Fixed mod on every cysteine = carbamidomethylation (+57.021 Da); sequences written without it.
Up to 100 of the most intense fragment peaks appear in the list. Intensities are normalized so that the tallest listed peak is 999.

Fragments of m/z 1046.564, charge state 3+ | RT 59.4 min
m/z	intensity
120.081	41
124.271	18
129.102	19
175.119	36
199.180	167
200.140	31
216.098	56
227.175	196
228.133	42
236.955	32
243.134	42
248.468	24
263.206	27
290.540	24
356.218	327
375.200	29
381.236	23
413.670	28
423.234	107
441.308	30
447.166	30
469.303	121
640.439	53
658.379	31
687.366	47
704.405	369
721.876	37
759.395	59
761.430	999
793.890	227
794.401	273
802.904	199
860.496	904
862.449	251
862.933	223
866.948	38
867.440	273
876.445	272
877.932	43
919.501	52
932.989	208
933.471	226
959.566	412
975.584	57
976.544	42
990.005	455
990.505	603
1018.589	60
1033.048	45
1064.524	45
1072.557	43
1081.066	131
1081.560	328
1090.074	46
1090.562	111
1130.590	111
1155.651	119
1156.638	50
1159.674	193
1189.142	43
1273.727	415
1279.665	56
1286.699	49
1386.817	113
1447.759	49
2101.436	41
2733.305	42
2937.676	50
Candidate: LLEILAEHVHMSSGSFINISVVGPALTFR (prob. 99%)
Modifications: none | Intensity explained: 79% | From protein: Receptor-type tyrosine-protein phosphatase-like N (PTPRN, Q16849)
Interpreted peaks: y1 175.119 | y3 423.234 | y6 704.405 | y7 761.430 | y8 860.496 | y9 959.566 | y11 1159.674 | y12 1273.727 | y13 1386.817 | b2 227.175 | b3 356.218 | b4 469.303 | b9 1018.589 | b10 1155.651 | b11 1286.699 | b12²⁺ 687.366 | b14²⁺ 759.395 | b15²⁺ 802.904 | b16²⁺ 876.445 | b17²⁺ 932.989 | b18²⁺ 990.005 | b20²⁺ 1090.074 | b22²⁺ 1189.142 | y27-NH3²⁺ 1447.759 | b13-H2O²⁺ 721.876 | b15-H2O²⁺ 793.890 | b16-H2O²⁺ 867.440 | b20-H2O²⁺ 1081.066 | b20-NH3²⁺ 1081.560 | b21-H2O²⁺ 1130.590 | a2 199.180 | a4 441.308 | internal IN-CO 200.140 | internal IN 228.133 | internal LE 243.134 | internal FIN 375.200 | imm F 120.081 | b18²⁺ M+1 990.505

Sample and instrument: Taxonomy: Homo sapiens. Digest: trypsin. Fragmentation was done with HCD.